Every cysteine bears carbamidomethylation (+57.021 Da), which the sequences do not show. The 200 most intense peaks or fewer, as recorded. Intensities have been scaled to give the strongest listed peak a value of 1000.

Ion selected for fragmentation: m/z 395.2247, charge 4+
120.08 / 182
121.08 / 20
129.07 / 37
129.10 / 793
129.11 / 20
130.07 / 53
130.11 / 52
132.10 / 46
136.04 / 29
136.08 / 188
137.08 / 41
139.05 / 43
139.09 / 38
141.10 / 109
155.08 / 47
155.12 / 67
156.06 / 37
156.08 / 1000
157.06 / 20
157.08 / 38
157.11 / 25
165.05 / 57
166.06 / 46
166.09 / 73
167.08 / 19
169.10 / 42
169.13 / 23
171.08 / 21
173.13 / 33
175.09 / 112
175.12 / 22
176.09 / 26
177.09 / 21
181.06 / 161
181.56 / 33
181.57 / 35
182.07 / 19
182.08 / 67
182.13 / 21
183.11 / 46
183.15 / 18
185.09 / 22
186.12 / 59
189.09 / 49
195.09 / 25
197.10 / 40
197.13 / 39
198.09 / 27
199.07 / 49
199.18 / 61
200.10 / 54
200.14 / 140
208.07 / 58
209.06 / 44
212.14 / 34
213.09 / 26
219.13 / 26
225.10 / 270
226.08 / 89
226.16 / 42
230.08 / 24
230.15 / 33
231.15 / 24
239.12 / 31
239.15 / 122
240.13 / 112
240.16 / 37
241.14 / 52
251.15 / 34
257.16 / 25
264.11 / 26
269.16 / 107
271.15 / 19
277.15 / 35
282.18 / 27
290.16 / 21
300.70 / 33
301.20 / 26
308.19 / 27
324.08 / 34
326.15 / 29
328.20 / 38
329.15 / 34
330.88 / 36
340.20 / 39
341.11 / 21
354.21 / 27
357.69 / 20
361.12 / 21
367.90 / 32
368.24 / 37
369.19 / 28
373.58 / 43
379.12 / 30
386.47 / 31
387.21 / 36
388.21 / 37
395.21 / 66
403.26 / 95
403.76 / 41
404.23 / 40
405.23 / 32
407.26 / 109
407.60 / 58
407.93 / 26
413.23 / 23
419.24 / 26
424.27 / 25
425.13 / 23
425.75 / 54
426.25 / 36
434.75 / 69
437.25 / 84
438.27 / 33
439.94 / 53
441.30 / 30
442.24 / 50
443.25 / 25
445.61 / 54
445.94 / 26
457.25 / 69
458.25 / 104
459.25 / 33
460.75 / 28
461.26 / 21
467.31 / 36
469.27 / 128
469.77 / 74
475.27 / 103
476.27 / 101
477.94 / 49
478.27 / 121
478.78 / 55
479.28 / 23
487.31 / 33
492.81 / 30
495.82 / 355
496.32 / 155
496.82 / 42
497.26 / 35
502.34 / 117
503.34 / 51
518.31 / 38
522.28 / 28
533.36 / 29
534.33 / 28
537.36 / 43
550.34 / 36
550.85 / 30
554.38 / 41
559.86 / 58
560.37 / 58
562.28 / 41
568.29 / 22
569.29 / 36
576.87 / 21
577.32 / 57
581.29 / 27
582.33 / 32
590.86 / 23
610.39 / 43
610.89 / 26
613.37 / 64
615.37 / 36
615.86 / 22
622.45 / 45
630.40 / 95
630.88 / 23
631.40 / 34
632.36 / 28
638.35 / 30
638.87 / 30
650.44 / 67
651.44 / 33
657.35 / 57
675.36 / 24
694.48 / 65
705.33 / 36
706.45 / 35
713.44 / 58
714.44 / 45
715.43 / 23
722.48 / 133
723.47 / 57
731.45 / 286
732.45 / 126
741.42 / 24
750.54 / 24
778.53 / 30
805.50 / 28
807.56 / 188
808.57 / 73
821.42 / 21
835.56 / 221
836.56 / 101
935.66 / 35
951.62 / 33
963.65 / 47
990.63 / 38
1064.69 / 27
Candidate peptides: {"ENDTKGKVRLPALH": 0.99}
Modifications: none
Precursor mass error: +0.7 ppm
Share of listed intensity explained: 24%
Cleavages seen: 12 of 13
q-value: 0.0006
Order taken from the database: E1-N2
Peaks accounted for: 156.08: y1, 269.16: y2, 340.20: y3, 437.25: y4, 219.13: y4(2+), 550.34: y5, 706.45: y6, 805.50: y7, 403.26: y7(2+), 467.31: y8(2+), 990.63: y9, 495.82: y9(2+), 330.88: y9(3+), 559.86: y10(2+), 373.58: y10(3+), 610.39: y11(2+), 407.26: y11(3+), 445.61: y12(3+), 251.15: y2-18, 419.24: y4-18, 487.31: y9-17(2+), 226.08: b2-18, 341.11: b3-18, 282.18: internal LPA, 441.30: internal GKVR, 129.11: imm. R, 157.08: y1 13C, 403.76: y7(2+) 13C, 407.60: y11(3+) 13C, 407.93: y11(3+) 13C2, 445.94: y12(3+) 13C, 496.32: y9(2+) 13C, 496.82: y9(2+) 13C2, 560.37: y10(2+) 13C, 610.89: y11(2+) 13C

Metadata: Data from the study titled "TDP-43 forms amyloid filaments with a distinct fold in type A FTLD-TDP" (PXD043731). The sample was obtained from Homo sapiens. Protease used: chymotrypsin. The measurements used Orbitrap Eclipse as the mass spectrometer and HCD for fragmentation.